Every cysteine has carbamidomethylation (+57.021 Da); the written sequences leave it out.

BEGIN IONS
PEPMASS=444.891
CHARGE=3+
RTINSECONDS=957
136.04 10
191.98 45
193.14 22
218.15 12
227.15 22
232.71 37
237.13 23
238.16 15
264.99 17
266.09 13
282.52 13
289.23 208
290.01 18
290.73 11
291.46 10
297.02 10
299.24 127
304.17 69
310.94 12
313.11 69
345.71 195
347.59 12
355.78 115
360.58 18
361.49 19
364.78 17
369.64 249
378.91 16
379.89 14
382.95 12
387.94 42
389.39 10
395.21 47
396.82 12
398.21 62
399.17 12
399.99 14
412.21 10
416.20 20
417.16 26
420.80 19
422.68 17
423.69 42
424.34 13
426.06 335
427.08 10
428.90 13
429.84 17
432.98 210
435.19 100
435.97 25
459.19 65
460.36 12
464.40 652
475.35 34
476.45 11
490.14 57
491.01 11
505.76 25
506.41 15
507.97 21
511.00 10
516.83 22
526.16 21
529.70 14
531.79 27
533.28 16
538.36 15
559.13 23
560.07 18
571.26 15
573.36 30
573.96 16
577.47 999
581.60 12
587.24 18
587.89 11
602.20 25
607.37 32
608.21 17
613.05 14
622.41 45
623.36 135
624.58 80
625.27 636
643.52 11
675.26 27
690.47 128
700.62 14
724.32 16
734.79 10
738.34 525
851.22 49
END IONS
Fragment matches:
232.71	y(3)²⁺
289.23	y(4)²⁺
304.17	y(2)
345.71	y(5)²⁺
398.21	b(4)-H2O
399.17	b(4)-H2O iso1
435.19	b(8)²⁺
464.40	y(3)
516.83	y(8)²⁺
577.47	y(4)
690.47	y(5)
Proposed sequence: EGNDKVILCER [very high, 99%]
Modified residues: only the fixed ones
Theoretical neutral mass: 1331.6503 Da
Explained intensity: 39%
Bonds covered: 5 of 10
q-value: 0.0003
Protein: 3-deoxy-7-phosphoheptulonate synthase (aroF, A0A1F2PIE3)
Position in protein: 226-236
Neutral mass: 1331.651 Da
Residues whose order the peaks leave open: E1-N3, D4-V6, E10-R11

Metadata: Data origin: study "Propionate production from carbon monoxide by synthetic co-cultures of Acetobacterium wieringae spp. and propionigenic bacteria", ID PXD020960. The study covers Acetobacterium wieringae and Anaerotignum neopropionicum DSM 3847. Experimental condition: strain: Acetobacterium wieringae strain JM + Anaerotignum neopropionicum DSM 3847; material: cell pellet; treatment: carbon monoxide with 20 mM acetate; medium: basal medium with 1 mM formate, 0.1 g/L yeast extract, 20 mM acetate, CO/N2/CO2 (50:30:20) headspace; time: day 4; extract: SDS lysate, in-gel trypsin digest; fraction: gel slice 1. The protease used was trypsin. Instrument: LTQ Orbitrap; fragmentation: CID. MS2 resolution: low (0.5 m/z tolerance).